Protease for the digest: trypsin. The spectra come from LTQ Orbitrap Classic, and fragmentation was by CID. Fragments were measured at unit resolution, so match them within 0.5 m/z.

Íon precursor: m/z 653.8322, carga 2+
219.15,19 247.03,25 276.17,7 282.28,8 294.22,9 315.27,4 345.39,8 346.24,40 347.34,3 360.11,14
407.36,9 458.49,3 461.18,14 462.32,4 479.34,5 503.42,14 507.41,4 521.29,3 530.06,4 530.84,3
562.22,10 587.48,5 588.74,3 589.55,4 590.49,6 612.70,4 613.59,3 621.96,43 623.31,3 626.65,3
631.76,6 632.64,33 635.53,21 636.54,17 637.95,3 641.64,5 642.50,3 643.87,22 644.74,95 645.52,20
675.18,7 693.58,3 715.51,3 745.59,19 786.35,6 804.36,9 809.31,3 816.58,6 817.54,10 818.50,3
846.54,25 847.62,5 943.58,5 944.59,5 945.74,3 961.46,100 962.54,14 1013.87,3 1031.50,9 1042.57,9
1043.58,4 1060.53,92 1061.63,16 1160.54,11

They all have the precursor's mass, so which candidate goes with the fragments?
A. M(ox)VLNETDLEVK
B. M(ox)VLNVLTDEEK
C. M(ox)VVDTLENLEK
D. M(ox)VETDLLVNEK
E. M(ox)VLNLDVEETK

Answer: C (M(ox)VVDTLENLEK).

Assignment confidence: very strong
Labelled peaks: 276.17 [y2]; 503.42 [y4]; 745.59 [y6]; 846.54 [y7]; 961.46 [y8]; 1060.53 [y9]; 247.03 [b2]; 346.24 [b3]; 461.18 [b4]; 562.22 [b5]; 675.18 [b6]; 804.36 [b7]; 1031.50 [b9]; 1160.54 [b10]; 1042.57 [y9-H2O]; 786.35 [b7-H2O]; 219.15 [a2]; 644.74 [p-H2O²⁺]; 462.32 [b4+i]; 847.62 [y7+i]; 962.54 [y8+i]; 1061.63 [y9+i]